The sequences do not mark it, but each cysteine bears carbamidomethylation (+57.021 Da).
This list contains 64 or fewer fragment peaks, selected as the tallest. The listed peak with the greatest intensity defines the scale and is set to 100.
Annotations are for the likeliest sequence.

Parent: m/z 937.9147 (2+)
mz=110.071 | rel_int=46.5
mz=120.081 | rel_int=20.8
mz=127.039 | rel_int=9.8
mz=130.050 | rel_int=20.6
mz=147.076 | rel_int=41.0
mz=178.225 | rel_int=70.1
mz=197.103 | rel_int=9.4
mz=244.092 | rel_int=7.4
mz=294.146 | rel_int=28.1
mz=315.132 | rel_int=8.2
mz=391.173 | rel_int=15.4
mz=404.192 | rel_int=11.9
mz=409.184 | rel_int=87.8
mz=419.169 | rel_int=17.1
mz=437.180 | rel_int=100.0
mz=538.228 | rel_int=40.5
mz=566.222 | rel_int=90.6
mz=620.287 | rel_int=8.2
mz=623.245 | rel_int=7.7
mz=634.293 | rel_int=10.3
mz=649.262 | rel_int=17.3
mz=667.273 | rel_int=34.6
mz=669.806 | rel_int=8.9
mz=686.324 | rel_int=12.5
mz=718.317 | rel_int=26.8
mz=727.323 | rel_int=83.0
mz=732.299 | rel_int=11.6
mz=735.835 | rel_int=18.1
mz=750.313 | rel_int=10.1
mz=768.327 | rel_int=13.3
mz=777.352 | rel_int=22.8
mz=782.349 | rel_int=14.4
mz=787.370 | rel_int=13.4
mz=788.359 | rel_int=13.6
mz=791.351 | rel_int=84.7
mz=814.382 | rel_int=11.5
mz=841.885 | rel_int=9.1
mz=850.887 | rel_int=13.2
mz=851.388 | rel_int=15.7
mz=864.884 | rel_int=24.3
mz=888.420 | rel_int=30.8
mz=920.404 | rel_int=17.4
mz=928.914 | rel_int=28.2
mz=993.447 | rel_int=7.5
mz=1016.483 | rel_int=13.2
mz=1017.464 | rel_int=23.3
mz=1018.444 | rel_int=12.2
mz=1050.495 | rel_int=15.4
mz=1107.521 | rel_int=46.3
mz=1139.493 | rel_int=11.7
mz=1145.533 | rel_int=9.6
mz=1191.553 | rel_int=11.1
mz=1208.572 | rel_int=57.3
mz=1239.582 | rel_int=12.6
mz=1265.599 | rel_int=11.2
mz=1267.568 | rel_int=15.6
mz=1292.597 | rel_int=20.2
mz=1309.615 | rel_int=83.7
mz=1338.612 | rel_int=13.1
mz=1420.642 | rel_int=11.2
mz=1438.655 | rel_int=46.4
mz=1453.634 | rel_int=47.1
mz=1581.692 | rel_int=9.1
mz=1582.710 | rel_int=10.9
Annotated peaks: 437.180 -> b4, 566.222 -> b5, 409.184 -> a4, 791.351 -> b16^2+, 1309.615 -> y13, 727.323 -> b15^2+, 1208.572 -> y12, 1453.634 -> b15, 110.071 -> imm H, 1438.655 -> y14, 1107.521 -> y11, 147.076 -> y1, 538.228 -> a5, 667.273 -> b6, 928.914 -> precursor-H2O^2+, 294.146 -> y2, 718.317 -> y7-H2O, 864.884 -> b17^2+, 120.081 -> imm F, 130.050 -> y1-NH3, 1292.597 -> y13-NH3, 649.262 -> b6-H2O, 419.169 -> b4-H2O, 1267.568 -> b13, 1050.495 -> y10, 782.349 -> b16-H2O^2+, 788.359 -> y15^2+, 768.327 -> b7, 1338.612 -> b14, 1239.582 -> a13, 404.192 -> y3-H2O, 1420.642 -> y14-H2O, 1191.553 -> y12-NH3, 634.293 -> b13^2+, 750.313 -> b7-H2O, 1581.692 -> b16, 669.806 -> b14^2+, 315.132 -> ADQ internal, 244.092 -> DQ internal
Possible identities:
* (pyro)-QTSHETTGGTRGAADQFQ - 0.99
Monoisotopic mass: 1873.8191 Da
Mass error: -2.3 ppm
Precursor neutral mass: 1873.815 Da
Order not fixed by the main ion series: Q1-S3, G9-A13

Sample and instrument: The study covers Hordeum vulgare subsp. vulgare and Komagataella phaffii. Note that the peptides were measured with no protease digestion. Which instrument and fragmentation? Orbitrap Fusion Lumos and HCD.